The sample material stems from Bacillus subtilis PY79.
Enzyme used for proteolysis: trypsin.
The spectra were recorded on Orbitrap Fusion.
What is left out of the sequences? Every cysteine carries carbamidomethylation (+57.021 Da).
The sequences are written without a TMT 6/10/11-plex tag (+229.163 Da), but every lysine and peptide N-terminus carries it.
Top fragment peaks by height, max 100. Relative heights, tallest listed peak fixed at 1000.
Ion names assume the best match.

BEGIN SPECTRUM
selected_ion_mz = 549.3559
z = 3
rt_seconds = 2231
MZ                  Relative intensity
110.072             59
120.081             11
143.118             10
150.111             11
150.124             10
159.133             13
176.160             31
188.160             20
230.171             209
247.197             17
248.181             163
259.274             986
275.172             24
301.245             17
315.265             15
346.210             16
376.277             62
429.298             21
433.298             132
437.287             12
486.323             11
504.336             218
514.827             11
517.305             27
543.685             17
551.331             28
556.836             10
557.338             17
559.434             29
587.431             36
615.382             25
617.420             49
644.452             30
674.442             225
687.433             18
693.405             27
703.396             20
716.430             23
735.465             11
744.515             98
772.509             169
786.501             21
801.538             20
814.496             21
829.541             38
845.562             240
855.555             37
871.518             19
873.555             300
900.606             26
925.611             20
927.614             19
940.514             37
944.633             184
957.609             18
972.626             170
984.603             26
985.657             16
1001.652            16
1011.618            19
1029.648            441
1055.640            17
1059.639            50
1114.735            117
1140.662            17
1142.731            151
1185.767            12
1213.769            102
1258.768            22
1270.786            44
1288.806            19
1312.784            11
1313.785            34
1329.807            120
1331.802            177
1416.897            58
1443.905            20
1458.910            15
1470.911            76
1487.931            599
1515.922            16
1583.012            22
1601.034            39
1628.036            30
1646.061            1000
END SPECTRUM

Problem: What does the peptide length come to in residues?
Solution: Number of residues: 10.

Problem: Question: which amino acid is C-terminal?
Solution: K, that is, lysine.

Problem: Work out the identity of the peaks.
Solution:
| m/z | ion |
|---|---|
| 376.28 | y1 |
| 433.30 | y2 |
| 504.34 | y3 |
| 617.42 | y4 |
| 674.44 | y5 |
| 1059.64 | y9 |
| 587.43 | b1 |
| 644.45 | b2 |
| 772.51 | b3 |
| 873.56 | b4 |
| 437.29 | b4^2 |
| 972.63 | b5 |
| 1029.65 | b6 |
| 1142.73 | b7 |
| 1213.77 | b8 |
| 1270.79 | b9 |
| 486.32 | y3-H2O |
| 984.60 | y8-H2O |
| 855.56 | b4-H2O |
| 559.43 | a1 |
| 744.52 | a3 |
| 845.56 | a4 |
| 944.63 | a5 |
| 1001.65 | a6 |
| 1114.74 | a7 |
| 1185.77 | a8 |
| 543.69 | p-NH3^3 |
| 1646.06 | p |
| 230.17 | intact tag |

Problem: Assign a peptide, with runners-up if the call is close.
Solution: KGQTVGIAGK
Reliability: near certain
Also possible: nothing close

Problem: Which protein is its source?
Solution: Probable multidrug resistance ABC transporter ATP-binding/permease protein YheI (yheI, O07550), residues 363 to 372.